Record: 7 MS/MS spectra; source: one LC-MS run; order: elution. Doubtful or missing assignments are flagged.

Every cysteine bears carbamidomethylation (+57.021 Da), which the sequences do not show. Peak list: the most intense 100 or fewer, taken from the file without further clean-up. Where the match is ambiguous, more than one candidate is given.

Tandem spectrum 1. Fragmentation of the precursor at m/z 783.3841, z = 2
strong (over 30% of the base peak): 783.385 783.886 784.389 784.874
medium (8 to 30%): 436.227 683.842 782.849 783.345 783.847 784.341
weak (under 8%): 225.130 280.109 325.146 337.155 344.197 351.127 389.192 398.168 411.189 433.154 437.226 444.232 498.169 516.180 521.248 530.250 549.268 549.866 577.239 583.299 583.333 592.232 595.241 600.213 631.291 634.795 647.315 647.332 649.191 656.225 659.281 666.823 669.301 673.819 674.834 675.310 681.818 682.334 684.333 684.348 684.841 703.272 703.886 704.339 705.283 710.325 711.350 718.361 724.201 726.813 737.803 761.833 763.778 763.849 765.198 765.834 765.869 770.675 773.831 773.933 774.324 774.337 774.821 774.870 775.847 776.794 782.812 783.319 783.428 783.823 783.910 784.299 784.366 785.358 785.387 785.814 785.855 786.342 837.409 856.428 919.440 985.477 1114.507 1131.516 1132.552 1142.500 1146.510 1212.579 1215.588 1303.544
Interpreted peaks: 337.155: b3 | 436.227: b4 | 437.226: b4 iso1 | 530.250: y5-H2O | 583.299: b5 | 647.332: y6 | 674.834: y12-H2O 2+ | 681.818: b12 2+ | 683.842: y12 2+ | 684.348: y12 2+ iso1 | 710.325: b13 2+ | 711.350: b6 | 718.361: y7 | 774.870: precursor-NH3 2+ | 783.385: precursor 2+ | 837.409: y8-H2O | 919.440: b8 | 1212.579: y11-NH3 | 1215.588: b11-H2O
Best hit: AQHVFQHAVSQEGK
P(correct): 99%
Measured neutral mass: 1564.754 Da | Residues the ladder does not order: A1-Q2, V9-E12

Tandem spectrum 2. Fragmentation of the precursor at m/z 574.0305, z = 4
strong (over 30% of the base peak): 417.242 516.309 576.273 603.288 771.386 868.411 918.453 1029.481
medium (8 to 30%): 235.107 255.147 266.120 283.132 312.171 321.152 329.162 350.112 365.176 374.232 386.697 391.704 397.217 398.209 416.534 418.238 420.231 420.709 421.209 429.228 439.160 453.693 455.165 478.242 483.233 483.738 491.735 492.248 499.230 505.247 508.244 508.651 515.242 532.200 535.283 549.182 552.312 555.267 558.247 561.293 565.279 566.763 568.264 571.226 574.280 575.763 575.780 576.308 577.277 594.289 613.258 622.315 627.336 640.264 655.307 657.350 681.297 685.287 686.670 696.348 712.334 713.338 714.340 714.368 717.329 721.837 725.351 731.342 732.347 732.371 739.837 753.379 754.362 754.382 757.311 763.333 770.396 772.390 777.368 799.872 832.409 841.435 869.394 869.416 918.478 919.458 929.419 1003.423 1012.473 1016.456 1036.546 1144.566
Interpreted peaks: 266.120: b2 | 365.176: b9 3+ | 416.534: b11 3+ | 417.242: y3 | 483.233: b8 2+ | 483.738: b8 2+ iso1 | 508.244: b13 3+ | 515.242: y9-NH3 2+ | 516.309: y4 | 566.763: b10-H2O 2+ | 575.780: b10 2+ | 603.288: b5 | 627.336: y5 | 696.348: y6-H2O | 714.368: y6 | 731.342: b6 | 753.379: y7-H2O | 754.362: y7-NH3 | 754.382: y7-H2O iso1 | 771.386: y7 | 772.390: y7 iso1 | 868.411: b7 | 869.416: b7 iso1 | 918.478: y8 | 1029.481: y9-NH3
Best hit: HQSLHQHPQGPQFGSE[-18.0106]VELR
P(correct): 70%
Runners-up: HQSLHQHPQGPQFGS[-18.0106]EVELR [20%]
Measured neutral mass: 2292.093 Da

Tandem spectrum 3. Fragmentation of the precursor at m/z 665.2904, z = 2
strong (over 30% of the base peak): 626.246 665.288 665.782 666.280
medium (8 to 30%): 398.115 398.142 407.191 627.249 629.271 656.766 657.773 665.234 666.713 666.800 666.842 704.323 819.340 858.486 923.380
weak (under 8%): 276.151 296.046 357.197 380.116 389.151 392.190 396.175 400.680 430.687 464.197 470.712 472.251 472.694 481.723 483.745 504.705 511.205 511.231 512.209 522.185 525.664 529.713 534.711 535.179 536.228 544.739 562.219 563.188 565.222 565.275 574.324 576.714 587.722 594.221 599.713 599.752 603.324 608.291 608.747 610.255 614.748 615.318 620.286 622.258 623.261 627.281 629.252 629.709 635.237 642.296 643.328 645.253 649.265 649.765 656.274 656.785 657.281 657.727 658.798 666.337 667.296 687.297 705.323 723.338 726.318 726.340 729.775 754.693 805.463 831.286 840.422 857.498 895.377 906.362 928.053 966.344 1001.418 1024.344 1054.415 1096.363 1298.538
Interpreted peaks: 276.151: y2 | 398.142: b3 | 407.191: y3 | 511.231: b4 | 536.228: y4 | 626.246: b5 | 627.249: b5 iso1 | 656.274: precursor-H2O 2+ | 656.785: precursor-NH3 2+ | 657.281: precursor-NH3 2+ iso1 | 665.288: precursor 2+ | 687.297: y6-NH3 | 704.323: y6 | 705.323: y6 iso1 | 819.340: y7 | 895.377: a8 | 923.380: b8 | 1054.415: b9
Best hit: YD[-18.0106]HLDPAEMEK
P(correct): 85%
Measured neutral mass: 1328.566 Da | Residues the ladder does not order: Y1-H3, P6-A7, E10-K11

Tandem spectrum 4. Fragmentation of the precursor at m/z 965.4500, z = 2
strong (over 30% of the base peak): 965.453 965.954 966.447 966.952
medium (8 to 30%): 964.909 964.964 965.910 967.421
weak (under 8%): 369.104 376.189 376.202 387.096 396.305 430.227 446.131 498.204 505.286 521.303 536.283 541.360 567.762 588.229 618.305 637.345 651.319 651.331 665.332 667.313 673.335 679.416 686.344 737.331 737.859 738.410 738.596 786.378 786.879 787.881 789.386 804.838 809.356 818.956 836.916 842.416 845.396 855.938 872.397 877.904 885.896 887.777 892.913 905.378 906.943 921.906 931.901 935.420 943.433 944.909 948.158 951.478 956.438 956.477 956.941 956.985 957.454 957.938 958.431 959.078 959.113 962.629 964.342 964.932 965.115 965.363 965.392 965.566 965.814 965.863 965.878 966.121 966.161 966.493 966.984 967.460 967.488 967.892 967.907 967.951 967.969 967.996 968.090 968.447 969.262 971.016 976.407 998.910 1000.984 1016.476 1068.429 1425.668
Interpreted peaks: 376.189: y4 | 737.859: y14 2+ | 786.378: y15 2+ | 786.879: y15 2+ iso1 | 872.397: y8 | 956.438: precursor-H2O 2+ | 956.941: precursor-H2O 2+ iso1 | 957.454: b9 | 965.453: precursor 2+ | 1425.668: b13
Best hit: DKDPMLLSGTHVMEGSGR
P(correct): 40%
Measured neutral mass: 1928.885 Da

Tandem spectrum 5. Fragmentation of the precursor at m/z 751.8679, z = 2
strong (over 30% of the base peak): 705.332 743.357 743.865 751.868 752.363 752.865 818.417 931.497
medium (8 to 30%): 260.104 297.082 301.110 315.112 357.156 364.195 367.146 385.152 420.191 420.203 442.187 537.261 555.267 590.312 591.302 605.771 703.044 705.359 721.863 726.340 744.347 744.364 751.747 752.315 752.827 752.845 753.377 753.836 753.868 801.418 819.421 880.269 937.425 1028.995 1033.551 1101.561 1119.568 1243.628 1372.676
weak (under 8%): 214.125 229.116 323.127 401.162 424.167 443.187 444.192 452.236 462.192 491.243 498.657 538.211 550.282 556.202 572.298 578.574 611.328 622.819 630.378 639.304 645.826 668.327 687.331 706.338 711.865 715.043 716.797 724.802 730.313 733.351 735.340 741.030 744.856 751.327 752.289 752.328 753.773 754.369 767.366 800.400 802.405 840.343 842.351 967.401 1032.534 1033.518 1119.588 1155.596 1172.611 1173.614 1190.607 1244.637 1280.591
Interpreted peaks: -
Best hit: unidentified
Measured neutral mass: 1501.721 Da

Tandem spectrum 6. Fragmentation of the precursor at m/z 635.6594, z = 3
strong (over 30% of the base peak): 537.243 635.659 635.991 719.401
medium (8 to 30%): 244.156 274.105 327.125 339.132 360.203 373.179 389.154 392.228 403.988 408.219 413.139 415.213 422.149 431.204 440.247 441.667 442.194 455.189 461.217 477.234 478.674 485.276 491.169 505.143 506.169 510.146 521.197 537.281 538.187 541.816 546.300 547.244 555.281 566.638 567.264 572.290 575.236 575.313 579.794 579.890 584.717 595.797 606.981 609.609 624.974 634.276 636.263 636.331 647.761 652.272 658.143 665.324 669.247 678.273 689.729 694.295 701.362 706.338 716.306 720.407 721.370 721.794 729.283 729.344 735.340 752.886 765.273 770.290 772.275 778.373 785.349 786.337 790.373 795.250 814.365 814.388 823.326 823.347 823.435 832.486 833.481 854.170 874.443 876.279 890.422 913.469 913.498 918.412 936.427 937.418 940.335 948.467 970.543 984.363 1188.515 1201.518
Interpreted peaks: 274.105: b3 | 360.203: y6 2+ | 422.149: internal YEE | 485.276: y8 2+ | 537.243: b9 2+ | 541.816: y9 2+ | 547.244: b5-H2O | 635.659: precursor 3+ | 635.991: precursor 3+ iso1 | 636.331: precursor 3+ iso2 | 694.295: b6 | 706.338: b12 2+ | 719.401: y6 | 720.407: y6 iso1 | 814.388: b14-H2O 2+ | 823.347: b7 | 832.486: y7 | 918.412: b8-H2O | 936.427: b8
Best hit: SAN[+0.9840]KYEEIHLPQFSLK
P(correct): 80%
Measured neutral mass: 1903.956 Da

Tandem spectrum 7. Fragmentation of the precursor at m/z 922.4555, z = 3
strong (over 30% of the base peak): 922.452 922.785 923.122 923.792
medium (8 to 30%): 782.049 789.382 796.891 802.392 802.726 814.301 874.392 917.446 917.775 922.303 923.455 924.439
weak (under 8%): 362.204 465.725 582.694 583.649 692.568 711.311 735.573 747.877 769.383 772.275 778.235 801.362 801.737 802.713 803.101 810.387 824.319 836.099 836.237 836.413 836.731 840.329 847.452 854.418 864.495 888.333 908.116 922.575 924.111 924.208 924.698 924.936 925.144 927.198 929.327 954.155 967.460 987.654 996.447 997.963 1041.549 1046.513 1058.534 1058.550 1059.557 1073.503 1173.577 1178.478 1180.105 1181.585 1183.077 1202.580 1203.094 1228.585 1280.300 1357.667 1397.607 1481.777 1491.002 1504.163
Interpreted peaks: 362.204: b3 | 769.383: y13 2+ | 796.891: b14 2+ | 854.418: b15 2+ | 922.452: precursor 3+ | 922.785: precursor 3+ iso1 | 923.122: precursor 3+ iso2 | 923.455: precursor 3+ iso3 | 967.460: b17 2+ | 1041.549: y9-NH3 | 1058.550: y9 | 1059.557: y9 iso1 | 1173.577: y10 | 1202.580: y21 2+ | 1228.585: b11
Best hit: FLTPGLTHTMEQHVDPEALQK[+43.0058]MAK
P(correct): 20%
Runners-up: FLTPGLTHTMEQHVDPEALQKMAK[+43.0058] [15%]
Measured neutral mass: 2764.345 Da

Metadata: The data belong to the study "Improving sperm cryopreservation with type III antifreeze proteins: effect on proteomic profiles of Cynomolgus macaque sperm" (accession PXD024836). The protein sample was treated with trypsin for digestion. Measured on timsTOF Pro.